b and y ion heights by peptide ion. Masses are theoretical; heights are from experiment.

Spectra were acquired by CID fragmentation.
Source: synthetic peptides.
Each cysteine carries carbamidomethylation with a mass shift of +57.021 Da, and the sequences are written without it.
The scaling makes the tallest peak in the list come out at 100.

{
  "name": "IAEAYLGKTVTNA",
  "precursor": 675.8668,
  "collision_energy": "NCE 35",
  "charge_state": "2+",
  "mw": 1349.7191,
  "mzs": [204.098, 305.146, 314.171, 385.208, 402.235, 404.214, 423.740, 474.263, 483.766, 505.262, 519.285, 523.798, 548.271, 574.322, 583.806, 619.325, 631.343, 633.357, 661.356, 690.378, 718.377, 803.462, 846.472, 947.520, 966.525, 1037.563, 1046.588, 1147.636, 1166.605],
  "intensities": [6, 27, 3, 10, 2, 8, 2, 6, 2, 15, 3, 12, 40, 32, 17, 10, 96, 34, 70, 100, 16, 39, 24, 19, 25, 4, 80, 45, 8],
  "label": ["y2", "y3", "b3", "b4", "y8(2+)", "y4", "b8(2+)", "b9(2+)", "y9(2+)", "y5", "y10(2+)", "b10(2+)", "b5", "b11(2+)", "y11(2+)", "y12(2+)", "b12(2+)", "y6", "b6", "y7", "b7", "y8", "b8", "b9", "y9", "y10", "b10", "b11", "y11"]
}

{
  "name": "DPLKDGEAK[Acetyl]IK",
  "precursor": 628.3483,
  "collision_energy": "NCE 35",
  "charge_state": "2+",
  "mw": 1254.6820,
  "mzs": [326.171, 454.266, 465.766, 501.340, 522.308, 569.293, 570.835, 687.404, 755.357, 802.430, 930.525, 996.500, 1109.584],
  "intensities": [3, 3, 6, 3, 5, 2, 100, 6, 1, 15, 8, 2, 2],
  "label": ["b3", "b4", "y8(2+)", "y4", "y9(2+)", "b5", "y10(2+)", "y6", "b7", "y7", "y8", "b9", "b10"]
}

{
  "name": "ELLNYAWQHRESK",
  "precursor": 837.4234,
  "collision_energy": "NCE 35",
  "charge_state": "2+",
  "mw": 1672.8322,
  "mzs": [363.187, 392.707, 519.289, 521.265, 602.797, 633.324, 656.347, 659.818, 704.361, 716.360, 720.855, 764.371, 772.902, 784.406, 890.441, 970.485, 1018.499, 1041.522, 1155.558, 1204.586, 1311.659, 1318.629, 1440.702],
  "intensities": [4, 8, 28, 8, 8, 12, 76, 24, 12, 48, 48, 100, 96, 44, 4, 64, 4, 64, 20, 24, 12, 12, 12],
  "label": ["y3", "y6(2+)", "y4", "y8(2+)", "y9(2+)", "b5", "y5", "y10(2+)", "b6", "y11(2+)", "b11(2+)", "b12(2+)", "y12(2+)", "y6", "b7", "y7", "b8", "y8", "b9", "y9", "b10", "y10", "b11"]
}

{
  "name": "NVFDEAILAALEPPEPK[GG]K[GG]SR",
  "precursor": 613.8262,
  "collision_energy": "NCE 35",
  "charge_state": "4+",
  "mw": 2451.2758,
  "mzs": [214.119, 422.243, 470.256, 486.765, 493.935, 517.614, 555.309, 583.817, 605.257, 648.339, 676.294, 698.039, 704.881, 740.399, 747.062, 760.062, 775.918, 789.378, 832.460, 889.002, 902.462, 973.499, 975.004, 1044.536],
  "intensities": [4, 5, 1, 6, 1, 3, 8, 32, 2, 6, 3, 3, 20, 16, 100, 2, 23, 6, 5, 2, 2, 2, 1, 3],
  "label": ["b2", "y5(2+)", "y10(3+)", "y6(2+)", "y11(3+)", "y12(3+)", "y13(3+)", "y8(2+)", "b5", "y9(2+)", "b6", "y17(3+)", "y10(2+)", "y11(2+)", "y18(3+)", "b19(3+)", "y12(2+)", "b7", "y13(2+)", "y14(2+)", "b8", "b9", "b17(2+)", "b10"]
}

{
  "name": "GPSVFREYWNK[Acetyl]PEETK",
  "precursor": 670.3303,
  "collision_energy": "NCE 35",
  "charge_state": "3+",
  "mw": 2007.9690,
  "mzs": [242.114, 248.160, 302.153, 322.679, 341.182, 377.203, 387.206, 444.227, 468.732, 488.250, 506.246, 537.267, 561.772, 603.298, 618.798, 644.352, 703.846, 752.373, 761.370, 773.404, 816.894, 834.904, 881.415, 884.439, 887.447, 927.955, 931.939, 936.457, 1073.526, 1122.537, 1236.580, 1406.685],
  "intensities": [3, 6, 6, 7, 4, 2, 5, 8, 3, 1, 2, 16, 19, 100, 17, 3, 38, 2, 12, 26, 2, 98, 16, 33, 34, 73, 8, 12, 9, 6, 5, 2],
  "label": ["b3", "y2", "y5(2+)", "b6(2+)", "b4", "y3", "y6(2+)", "y7(2+)", "b8(2+)", "b5", "y4", "y8(2+)", "b9(2+)", "y5", "y9(2+)", "b6", "b11(2+)", "b12(2+)", "y11(2+)", "y6", "b13(2+)", "y12(2+)", "b14(2+)", "y13(2+)", "y7", "y14(2+)", "b15(2+)", "b8", "y8", "b9", "b10", "b11"]
}